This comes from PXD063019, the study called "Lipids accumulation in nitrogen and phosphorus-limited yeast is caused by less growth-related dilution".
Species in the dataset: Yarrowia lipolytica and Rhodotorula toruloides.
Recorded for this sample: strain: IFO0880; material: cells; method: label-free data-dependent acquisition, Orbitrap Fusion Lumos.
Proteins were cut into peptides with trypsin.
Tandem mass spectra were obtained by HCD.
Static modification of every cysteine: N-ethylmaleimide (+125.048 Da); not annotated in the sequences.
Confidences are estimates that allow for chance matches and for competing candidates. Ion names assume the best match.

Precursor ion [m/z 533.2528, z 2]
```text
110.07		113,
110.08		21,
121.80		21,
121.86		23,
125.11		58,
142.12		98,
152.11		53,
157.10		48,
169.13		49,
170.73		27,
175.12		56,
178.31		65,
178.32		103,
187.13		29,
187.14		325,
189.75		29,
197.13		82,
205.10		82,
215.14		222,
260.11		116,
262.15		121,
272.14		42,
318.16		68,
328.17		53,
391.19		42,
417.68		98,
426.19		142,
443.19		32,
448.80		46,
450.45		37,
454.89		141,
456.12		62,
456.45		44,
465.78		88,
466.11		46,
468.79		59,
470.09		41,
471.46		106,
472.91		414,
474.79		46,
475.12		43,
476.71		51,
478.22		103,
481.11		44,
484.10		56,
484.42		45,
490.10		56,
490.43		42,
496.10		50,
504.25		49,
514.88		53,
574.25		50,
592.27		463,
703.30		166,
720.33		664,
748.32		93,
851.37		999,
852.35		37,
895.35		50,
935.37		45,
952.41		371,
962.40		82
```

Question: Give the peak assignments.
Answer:
175.12  y1
262.15  y2
391.19  y3
478.22  y4
592.27  y5
720.33  y6
851.37  y7
426.19  y7++
952.41  y8
476.71  y8++
215.14  b2
574.25  y5-H2O
703.30  y6-NH3
417.68  y7-NH3++
197.13  b2-H2O
328.17  b3-H2O
187.14  a2
260.11  internal MQ

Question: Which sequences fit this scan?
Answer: LTMQNSESR, high, 99%

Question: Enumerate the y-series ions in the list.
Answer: y1, y2, y3, y4, y5, y6, y7 and y8.

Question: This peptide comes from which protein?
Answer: Transcription initiation factor IIF subunit beta (FGENESH: predicted gene_10.180, A0A0K3CLB1, Rhodotorula toruloides), residues 141 to 149 (not unique: other genes encoding it, 2).